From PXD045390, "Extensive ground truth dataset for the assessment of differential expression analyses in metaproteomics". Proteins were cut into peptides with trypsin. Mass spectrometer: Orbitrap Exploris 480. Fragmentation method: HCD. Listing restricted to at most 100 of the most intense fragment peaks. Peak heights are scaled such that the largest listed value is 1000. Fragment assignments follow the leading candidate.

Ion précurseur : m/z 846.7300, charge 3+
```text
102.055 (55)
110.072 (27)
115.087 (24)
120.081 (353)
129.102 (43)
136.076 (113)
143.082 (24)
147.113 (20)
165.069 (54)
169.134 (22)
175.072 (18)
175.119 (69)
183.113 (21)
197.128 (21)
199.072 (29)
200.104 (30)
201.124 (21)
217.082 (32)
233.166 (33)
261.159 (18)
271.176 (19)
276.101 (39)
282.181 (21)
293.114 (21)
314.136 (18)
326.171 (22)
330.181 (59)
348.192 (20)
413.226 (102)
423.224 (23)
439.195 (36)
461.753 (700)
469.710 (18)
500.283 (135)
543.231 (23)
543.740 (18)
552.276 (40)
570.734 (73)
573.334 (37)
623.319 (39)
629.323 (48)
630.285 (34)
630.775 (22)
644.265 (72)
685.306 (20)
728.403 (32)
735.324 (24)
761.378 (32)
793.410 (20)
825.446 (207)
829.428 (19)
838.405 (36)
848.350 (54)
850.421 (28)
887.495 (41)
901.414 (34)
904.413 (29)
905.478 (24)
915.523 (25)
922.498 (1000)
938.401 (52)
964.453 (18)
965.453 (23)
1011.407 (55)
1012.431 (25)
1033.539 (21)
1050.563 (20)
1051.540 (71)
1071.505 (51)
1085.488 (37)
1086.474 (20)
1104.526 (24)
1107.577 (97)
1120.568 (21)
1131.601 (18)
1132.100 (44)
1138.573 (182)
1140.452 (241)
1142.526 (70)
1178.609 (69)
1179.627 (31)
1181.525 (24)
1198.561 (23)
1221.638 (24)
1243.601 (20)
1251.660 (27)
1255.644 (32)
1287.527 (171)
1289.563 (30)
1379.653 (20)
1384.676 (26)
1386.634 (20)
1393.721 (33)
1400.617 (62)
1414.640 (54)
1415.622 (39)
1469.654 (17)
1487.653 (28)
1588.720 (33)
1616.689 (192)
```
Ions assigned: 175.119 y1 +R, 500.283 y4 +PVE, 629.323 y5 +E, 728.403 y6 +V, 825.446 y7 +P, 413.226 y7(2+), 922.498 y8 +P, 461.753 y8(2+), 1051.540 y9 +E, 1138.573 y10 +S, 1251.660 y11 +L, 848.350 b7, 1011.407 b8 +Y, 1140.452 b9 +E, 570.734 b9(2+), 1287.527 b10 +F, 644.265 b10(2+), 1400.617 b11 +L, 1487.653 b12 +S, 1616.689 b13 +E, 905.478 y8-NH3, 1033.539 y9-H2O, 1120.568 y10-H2O, 735.324 b12-H2O(2+), 175.072 a2, 169.134 int. PV-CO, 183.113 int. LS-H2O, 197.128 int. PV, 199.072 int. SE-H2O, 201.124 int. LS, 217.082 int. SE, 233.166 int. FL-CO, 261.159 int. FL, 293.114 int. YE, 314.136 int. SEP, 326.171 int. PVE, 330.181 int. FLS-H2O, 348.192 int. FLS, 423.224 int. EPPV, 102.055 immonium E, 120.081 immonium F, 136.076 immonium Y
Call: SDPNRDYYEFLSEPPVEPVER
Confidence: confident, 99%
Mods: none; Precursor error: -1.1 ppm; Bond coverage: 12 of 20; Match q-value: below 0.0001; Measured neutral mass: 2537.168 Da; Order not fixed by the main ion series: S1-Y7, P18-E20
Probable second peptide in the scan: VSISQAGYNTVGDLLR (2+, m/z 846.95): 573.334 y5, 887.495 y8, 1050.563 y9, 1107.577 y10, 1178.609 y11